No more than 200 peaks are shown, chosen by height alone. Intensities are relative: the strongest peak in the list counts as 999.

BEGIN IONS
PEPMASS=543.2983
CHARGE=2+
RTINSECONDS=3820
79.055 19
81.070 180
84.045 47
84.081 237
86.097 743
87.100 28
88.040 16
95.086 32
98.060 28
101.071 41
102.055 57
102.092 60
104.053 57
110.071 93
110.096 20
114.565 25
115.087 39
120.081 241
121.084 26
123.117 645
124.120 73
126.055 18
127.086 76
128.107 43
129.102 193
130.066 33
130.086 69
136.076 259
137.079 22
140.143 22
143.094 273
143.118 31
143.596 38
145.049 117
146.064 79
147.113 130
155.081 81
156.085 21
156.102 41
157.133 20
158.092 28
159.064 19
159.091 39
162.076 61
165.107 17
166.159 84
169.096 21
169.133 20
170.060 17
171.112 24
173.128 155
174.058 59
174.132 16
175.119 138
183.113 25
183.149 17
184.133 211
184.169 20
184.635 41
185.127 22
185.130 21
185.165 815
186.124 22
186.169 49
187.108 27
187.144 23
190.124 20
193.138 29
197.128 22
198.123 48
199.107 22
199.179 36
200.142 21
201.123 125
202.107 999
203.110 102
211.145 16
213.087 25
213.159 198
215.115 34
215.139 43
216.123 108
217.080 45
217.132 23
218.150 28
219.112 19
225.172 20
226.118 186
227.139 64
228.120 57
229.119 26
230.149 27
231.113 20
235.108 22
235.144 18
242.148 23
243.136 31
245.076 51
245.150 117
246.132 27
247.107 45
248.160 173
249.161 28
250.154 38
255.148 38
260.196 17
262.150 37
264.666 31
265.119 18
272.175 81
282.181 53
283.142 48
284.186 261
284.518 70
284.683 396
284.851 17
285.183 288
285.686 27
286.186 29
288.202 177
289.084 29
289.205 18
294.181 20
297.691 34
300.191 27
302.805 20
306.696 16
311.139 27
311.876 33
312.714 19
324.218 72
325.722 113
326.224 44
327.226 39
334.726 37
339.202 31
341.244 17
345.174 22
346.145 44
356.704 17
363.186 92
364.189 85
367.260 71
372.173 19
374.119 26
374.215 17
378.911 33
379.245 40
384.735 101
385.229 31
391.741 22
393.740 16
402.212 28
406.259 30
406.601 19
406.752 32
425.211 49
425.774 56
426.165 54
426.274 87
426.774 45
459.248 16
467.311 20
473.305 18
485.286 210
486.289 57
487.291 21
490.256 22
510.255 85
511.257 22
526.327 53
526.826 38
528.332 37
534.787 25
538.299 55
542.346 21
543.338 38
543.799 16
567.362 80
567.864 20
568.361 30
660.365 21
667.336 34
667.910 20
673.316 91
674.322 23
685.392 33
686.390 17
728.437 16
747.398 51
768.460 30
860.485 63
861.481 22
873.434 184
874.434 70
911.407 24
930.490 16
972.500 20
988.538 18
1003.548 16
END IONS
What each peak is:
147.113 y1 +K
248.160 y2 +T
363.186 y3 +D
510.255 y4 +F
673.316 y5 +Y
873.434 y7 +SL
972.500 y8 +V
213.159 b2 +LV
300.191 b3 +S
129.102 y1-H2O
130.086 y1-NH3
230.149 y2-H2O
345.174 y3-H2O
282.181 b3-H2O
185.165 a2
534.787 precursor-NH3²⁺
364.189 int. SLY
426.165 int. YFD
511.257 int. SLYF
84.081 immonium K-NH3
86.097 immonium L/I
88.040 immonium D
120.081 immonium F
136.076 immonium Y
87.100 immonium L/I isotope
121.084 immonium F isotope
137.079 immonium Y isotope
186.169 a2 isotope
249.161 y2 isotope
674.322 y5 isotope
874.434 y7 isotope
Ranked matches: {"LVSLYFDTK": "99%"}
Modified residues: none; Molecular formula: C52H80N10O15; Theoretical neutral mass: 1084.5805 Da; Mass error: +1.5 ppm; Intensity explained: 29%; Bond coverage: 8 of 8; Source protein: 26S proteasome non-ATPase regulatory subunit 11 (Psmd11, Q8BG32); Residues: 133-141; Protein's organism: Mus musculus; Neutral mass: 1084.582 Da; Order not shown by the fragments: none

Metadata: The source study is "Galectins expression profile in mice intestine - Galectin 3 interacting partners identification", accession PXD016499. Sample origin: Mus musculus. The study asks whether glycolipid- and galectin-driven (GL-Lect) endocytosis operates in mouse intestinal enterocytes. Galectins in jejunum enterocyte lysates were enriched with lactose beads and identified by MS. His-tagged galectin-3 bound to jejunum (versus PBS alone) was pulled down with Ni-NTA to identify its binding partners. Recorded for this sample: strain: C57BL/6; material: jejunum enterocytes. Protease used: trypsin. Fragmentation was carried out by HCD.